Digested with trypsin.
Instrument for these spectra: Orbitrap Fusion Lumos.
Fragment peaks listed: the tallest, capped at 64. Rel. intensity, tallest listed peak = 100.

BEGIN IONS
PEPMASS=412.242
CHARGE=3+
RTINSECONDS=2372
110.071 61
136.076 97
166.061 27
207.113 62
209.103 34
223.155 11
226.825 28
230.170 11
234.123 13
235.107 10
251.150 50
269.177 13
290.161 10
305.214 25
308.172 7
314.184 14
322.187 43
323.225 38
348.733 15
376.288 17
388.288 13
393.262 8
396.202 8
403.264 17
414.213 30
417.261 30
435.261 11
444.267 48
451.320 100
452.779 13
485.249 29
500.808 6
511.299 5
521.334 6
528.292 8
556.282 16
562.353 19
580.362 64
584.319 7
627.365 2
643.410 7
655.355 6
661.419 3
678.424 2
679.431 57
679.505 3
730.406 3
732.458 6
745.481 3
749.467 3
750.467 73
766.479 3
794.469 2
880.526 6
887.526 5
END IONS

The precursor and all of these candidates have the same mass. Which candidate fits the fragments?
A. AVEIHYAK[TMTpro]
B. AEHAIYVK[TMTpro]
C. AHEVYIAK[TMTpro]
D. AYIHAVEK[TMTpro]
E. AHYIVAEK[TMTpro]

Choice D, AYIHAVEK[TMTpro]. The matched b and y ions number 1 for A, 1 for B, 2 for C, 11 for D and 7 for E.

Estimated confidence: almost certain, 99%
Peak assignments:
y1	451.320
y2	580.362
y3	679.431
y4	750.467
y5	887.526
y5(2+)	444.267
y6(2+)	500.808
b2	235.107
b4	485.249
b5	556.282
b6	655.355
y2-H2O	562.353
y3-H2O	661.419
y4-H2O	732.458
y5-H2O(2+)	435.261
b4-H2O(2+)	234.123
a2	207.113
a5	528.292
a6	627.365
int HA	209.103
int IH-CO	223.155
int IH	251.150
int HAV	308.172
int IHA	322.187
int YIH	414.213
imm H	110.071
imm Y	136.076
cleaved tag	305.214